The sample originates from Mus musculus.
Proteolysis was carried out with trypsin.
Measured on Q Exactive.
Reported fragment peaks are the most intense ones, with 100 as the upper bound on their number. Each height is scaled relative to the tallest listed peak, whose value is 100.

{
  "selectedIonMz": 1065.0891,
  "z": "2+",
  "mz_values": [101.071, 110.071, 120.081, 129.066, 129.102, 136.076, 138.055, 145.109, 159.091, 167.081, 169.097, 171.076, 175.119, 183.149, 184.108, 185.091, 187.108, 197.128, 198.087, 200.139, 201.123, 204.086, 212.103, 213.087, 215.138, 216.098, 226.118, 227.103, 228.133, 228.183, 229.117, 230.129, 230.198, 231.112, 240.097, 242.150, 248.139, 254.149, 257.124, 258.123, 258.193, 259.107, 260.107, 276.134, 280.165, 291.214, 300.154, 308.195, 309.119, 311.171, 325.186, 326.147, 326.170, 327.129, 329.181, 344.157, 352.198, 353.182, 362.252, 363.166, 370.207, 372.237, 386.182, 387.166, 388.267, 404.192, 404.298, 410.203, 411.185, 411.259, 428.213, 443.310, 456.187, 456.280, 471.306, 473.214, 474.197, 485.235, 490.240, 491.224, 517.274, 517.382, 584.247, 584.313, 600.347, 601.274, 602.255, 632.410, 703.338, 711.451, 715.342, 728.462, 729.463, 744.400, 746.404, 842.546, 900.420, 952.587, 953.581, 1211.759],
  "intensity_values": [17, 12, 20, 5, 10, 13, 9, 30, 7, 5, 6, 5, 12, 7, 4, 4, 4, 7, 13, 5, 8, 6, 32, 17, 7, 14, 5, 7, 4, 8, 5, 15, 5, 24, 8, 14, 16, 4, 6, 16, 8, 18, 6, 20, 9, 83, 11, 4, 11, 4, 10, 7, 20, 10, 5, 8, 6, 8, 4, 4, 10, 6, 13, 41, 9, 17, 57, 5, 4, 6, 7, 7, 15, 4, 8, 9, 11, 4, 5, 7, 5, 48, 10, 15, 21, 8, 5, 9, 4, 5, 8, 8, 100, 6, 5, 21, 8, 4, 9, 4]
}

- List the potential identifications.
  1. QFQSQLADLQQLPDILK(+144.10), 0.99

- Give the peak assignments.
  [(101.071, "a1"), (120.081, "immonium F"), (145.109, "whole tag"), (185.091, "internal PD-CO"), (198.087, "internal QS-H2O"), (201.123, "internal DL-CO"), (213.087, "internal PD"), (216.098, "internal QS"), (229.117, "internal DL"), (242.150, "internal QL"), (248.139, "a2"), (257.124, "internal QQ"), (258.123, "b2-H2O"), (259.107, "b2-NH3"), (276.134, "b2"), (291.214, "y1"), (300.154, "internal LAD"), (311.171, "internal SQL-H2O"), (326.147, "internal QSQ-H2O"), (326.170, "internal LPD"), (329.181, "internal SQL"), (344.157, "internal QSQ"), (363.166, "internal FQS"), (370.207, "internal LQQ"), (386.182, "b3-H2O"), (387.166, "b3-NH3"), (404.192, "b3"), (404.298, "y2"), (428.213, "internal QLAD"), (473.214, "b4-H2O"), (474.197, "b4-NH3"), (485.235, "internal DLQQ"), (491.224, "b4"), (517.382, "y3"), (601.274, "b5-H2O"), (602.255, "b5-NH3"), (632.410, "y4"), (711.451, "y5-H2O"), (715.342, "b6-NH3"), (729.463, "y5"), (842.546, "y6"), (900.420, "b8-H2O"), (952.587, "y7-H2O"), (953.581, "y7-NH3")]

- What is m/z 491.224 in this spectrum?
  m/z: 491.224 | Ion: b4 | Description: the first 4 residues (QFQS), charge 1+

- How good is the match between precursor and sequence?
  Calculated m/z: 1065.0898; error: -0.6 ppm.

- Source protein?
  Outer dense fiber protein 2 (Odf2, A3KGV1), residues 588 to 604.